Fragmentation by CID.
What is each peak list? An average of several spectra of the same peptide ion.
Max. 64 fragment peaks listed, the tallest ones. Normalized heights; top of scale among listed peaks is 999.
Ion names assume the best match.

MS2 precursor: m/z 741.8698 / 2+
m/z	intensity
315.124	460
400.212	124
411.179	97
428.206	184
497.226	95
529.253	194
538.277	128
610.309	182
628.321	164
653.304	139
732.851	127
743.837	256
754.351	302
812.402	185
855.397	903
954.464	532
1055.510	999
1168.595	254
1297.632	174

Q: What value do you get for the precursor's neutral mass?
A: Applying (m/z − 1.00728) × 2 yields 1481.725 Da.

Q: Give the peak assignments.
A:
* 1055.510 = y9
* 855.397 = y7
* 954.464 = y8
* 315.124 = b3
* 754.351 = y6
* 1168.595 = y10
* 529.253 = b5
* 812.402 = b8-H2O
* 428.206 = b4
* 610.309 = b6-H2O
* 1297.632 = y11
* 628.321 = b6
* 653.304 = y5
* 538.277 = y4
* 732.851 = precursor-H2O²⁺
* 400.212 = a4
* 411.179 = b4-NH3

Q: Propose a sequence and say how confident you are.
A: {"GQEITVTTDYDIK": 0.99}

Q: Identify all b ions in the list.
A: b3, b4, b5 and b6.